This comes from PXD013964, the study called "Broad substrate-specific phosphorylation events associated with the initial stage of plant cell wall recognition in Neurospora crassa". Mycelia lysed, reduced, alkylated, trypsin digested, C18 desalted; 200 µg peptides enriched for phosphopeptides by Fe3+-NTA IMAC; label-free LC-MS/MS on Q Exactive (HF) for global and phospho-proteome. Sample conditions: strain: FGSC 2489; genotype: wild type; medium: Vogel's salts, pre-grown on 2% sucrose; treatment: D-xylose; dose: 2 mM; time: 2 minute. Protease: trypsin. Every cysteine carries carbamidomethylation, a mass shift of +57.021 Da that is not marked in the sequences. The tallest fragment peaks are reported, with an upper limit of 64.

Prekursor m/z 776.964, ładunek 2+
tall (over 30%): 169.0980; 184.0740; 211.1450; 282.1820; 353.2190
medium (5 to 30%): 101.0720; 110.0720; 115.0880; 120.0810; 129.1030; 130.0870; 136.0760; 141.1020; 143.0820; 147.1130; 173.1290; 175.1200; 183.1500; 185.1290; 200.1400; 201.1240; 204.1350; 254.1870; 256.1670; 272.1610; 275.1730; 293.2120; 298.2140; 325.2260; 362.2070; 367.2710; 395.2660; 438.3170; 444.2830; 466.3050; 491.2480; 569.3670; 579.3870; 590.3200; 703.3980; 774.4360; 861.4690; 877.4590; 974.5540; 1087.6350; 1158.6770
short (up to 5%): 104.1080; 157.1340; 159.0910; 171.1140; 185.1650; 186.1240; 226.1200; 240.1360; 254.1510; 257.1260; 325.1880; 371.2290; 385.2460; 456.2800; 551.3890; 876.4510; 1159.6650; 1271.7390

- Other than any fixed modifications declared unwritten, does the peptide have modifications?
  No, nothing to report.

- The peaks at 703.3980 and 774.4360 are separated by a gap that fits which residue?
  The two peaks differ by 71.0380; this matches alanine (A), residue mass 71.0371.

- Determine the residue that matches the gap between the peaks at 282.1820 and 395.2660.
  Gap: 113.0840 | Match: leucine or isoleucine (L/I) | Residue mass: 113.0841

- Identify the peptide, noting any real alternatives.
    IPAIALLSALVESAGK | 90%

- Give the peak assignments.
  y1-H2O (129.10), y1-NH3 (130.09), y1 (147.11), a2 (183.15), y2-H2O (186.12), y2 (204.14), b2 (211.15), internal LSA-H2O (254.15), a3 (254.19), internal AIA (256.17), internal LSA (272.16), y3 (275.17), b3 (282.18), internal IAL (298.21), internal PAIA (353.22), y4 (362.21), a4 (367.27), internal SALV (371.23), internal ALLS (385.25), b4 (395.27), b5 (466.31), y5 (491.25), a6 (551.39), b6 (579.39), y6 (590.32), y7 (703.40), y8 (774.44), y9 (861.47), y10 (974.55), y11 (1087.64), y12 (1158.68)

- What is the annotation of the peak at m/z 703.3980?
  m/z 703.3980 is labelled y7, which refers to the last 7 residues (LVESAGK), charge 1+.

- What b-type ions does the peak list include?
  b2, b3, b4, b5 and b6.

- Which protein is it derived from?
  Nucleoporin NUP188 (NCU00199, Q7RXM6), residues 1076 to 1091.

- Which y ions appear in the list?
  y1, y2, y3, y4, y5, y6, y7, y8, y9, y10, y11 and y12.